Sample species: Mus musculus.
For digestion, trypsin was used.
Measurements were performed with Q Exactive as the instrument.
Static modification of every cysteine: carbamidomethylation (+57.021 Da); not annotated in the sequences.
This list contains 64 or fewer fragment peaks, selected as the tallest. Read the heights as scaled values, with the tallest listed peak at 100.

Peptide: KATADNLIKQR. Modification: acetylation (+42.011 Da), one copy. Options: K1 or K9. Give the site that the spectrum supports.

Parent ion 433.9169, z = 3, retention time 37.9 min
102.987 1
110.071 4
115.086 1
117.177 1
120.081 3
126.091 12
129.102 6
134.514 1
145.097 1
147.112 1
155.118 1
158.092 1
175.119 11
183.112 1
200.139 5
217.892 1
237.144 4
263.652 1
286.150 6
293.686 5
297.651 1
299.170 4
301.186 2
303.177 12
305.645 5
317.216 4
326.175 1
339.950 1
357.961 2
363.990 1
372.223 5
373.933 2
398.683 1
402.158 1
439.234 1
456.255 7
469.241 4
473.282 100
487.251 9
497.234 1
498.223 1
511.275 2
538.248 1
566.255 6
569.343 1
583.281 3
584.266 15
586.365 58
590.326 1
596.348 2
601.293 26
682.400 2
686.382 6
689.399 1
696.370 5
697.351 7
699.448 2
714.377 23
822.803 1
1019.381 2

It is K9, and not K1, that fits y3+ at 473.282, y4+ at 586.365 and b6+ at 601.293. Modified at K9: KATADNLIK[Acetyl]QR.

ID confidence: very high, 99%
Ion assignments:
175.119,y1+
303.177,y2+
473.282,y3+
237.144,y3++
586.365,y4+
293.686,y4++
699.448,y5+
200.139,b2+
301.186,b3+
372.223,b4+
487.251,b5+
601.293,b6+
714.377,b7+
158.092,y1-NH3+
286.150,y2-NH3+
456.255,y3-NH3+
569.343,y4-NH3+
183.112,b2-NH3+
469.241,b5-H2O+
583.281,b6-H2O+
584.266,b6-NH3+
696.370,b7-H2O+
697.351,b7-NH3+
686.382,a7+
299.170,int. K[Acetyl]Q
402.158,int. TADN
126.091,immonium K(ac)-NH3